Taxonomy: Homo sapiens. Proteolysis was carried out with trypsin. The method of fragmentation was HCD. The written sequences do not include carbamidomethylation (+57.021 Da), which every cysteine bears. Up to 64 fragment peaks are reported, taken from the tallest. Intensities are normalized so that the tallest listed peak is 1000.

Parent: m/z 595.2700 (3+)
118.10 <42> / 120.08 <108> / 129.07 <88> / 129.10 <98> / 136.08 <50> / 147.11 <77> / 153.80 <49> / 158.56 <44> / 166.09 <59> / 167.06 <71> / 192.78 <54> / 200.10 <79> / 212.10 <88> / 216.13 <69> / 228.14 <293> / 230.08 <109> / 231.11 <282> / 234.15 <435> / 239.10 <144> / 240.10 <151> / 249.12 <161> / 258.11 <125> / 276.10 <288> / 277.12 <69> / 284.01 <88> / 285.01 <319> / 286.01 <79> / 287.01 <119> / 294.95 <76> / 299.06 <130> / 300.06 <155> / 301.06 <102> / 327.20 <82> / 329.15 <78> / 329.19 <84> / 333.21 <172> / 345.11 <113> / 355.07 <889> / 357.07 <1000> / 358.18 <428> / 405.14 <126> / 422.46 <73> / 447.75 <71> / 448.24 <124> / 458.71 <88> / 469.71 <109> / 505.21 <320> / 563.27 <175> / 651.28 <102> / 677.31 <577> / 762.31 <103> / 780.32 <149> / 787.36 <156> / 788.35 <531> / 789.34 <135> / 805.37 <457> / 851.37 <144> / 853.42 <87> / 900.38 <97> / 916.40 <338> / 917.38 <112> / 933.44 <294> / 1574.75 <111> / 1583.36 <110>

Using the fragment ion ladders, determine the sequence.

The precursor has m/z 595.2700 and charge 3+, which gives a neutral mass of 1782.788 Da.

Here is the y series, read from the C-terminus and starting from water plus a proton (19.018):
y1 147.11: +128.09 = K
y2 234.15: +87.04 = S
y3 333.21: +99.06 = V
y4 448.24: +115.03 = D
y5 563.27: +115.03 = D
y6 677.31: +114.04 = N
y7 805.37: +128.06 = Q
y8 933.44: +128.07 = Q
From: last y ion; to: whole peptide (MH+); difference: 850.36 = an open gap

For the b series, read from the N-terminus and start from a proton (1.007):
b2 277.12: +276.11 = possibly E + F
b? 651.28: +374.16 = an open gap
b? 780.32: +129.04 = E
b? 851.37: +71.05 = A

Reading, N- to C-terminus: [276.11 Da][374.16 Da]EAQQNDDVSK (unresolved stretches are given as masses).

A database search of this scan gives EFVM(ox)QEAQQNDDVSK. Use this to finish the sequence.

276.11: EF, 276.111 by calculation
374.16: VM(ox)Q, 374.162 by calculation
Calculated mass 1782.773 Da; observed 1782.788 Da.

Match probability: 0.90
Marked peaks:
147.11 → y1
234.15 → y2
333.21 → y3
448.24 → y4
563.27 → y5
677.31 → y6
805.37 → y7
933.44 → y8
277.12 → b2
651.28 → b5
780.32 → b6
851.37 → b7
129.10 → y1-H2O
216.13 → y2-H2O
787.36 → y7-H2O
788.35 → y7-NH3
916.40 → y8-NH3
458.71 → y8-NH3(2+)
358.18 → b3-H2O
505.21 → b4-H2O
762.31 → b6-H2O
249.12 → a2
200.10 → internal AQ
230.08 → internal ND
240.10 → internal QE-H2O
258.11 → internal QE
276.10 → internal M(ox)Q
329.15 → internal QEA
345.11 → internal NDD
405.14 → internal M(ox)QE
120.08 → immonium F